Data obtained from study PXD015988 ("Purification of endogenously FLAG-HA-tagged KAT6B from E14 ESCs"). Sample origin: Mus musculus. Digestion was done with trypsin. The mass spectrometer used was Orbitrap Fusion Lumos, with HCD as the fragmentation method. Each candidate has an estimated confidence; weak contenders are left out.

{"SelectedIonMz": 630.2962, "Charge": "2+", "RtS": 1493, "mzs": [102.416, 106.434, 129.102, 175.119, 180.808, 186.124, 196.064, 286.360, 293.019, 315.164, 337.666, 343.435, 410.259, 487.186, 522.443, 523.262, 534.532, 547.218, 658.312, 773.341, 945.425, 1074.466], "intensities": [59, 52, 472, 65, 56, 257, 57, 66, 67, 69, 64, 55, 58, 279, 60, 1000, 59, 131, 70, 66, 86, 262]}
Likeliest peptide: GKETADQEPER [99%]
Modified residues: none
Calculated mass: 1258.5790 Da
Matched intensity: 26%
Bond coverage: 5 of 10
Taxon: Mus musculus
Labelled peaks: 175.119 = y1 | 658.312 = y5 | 773.341 = y6 | 945.425 = y8 | 1074.466 = y9 | 186.124 = b2 | 315.164 = b3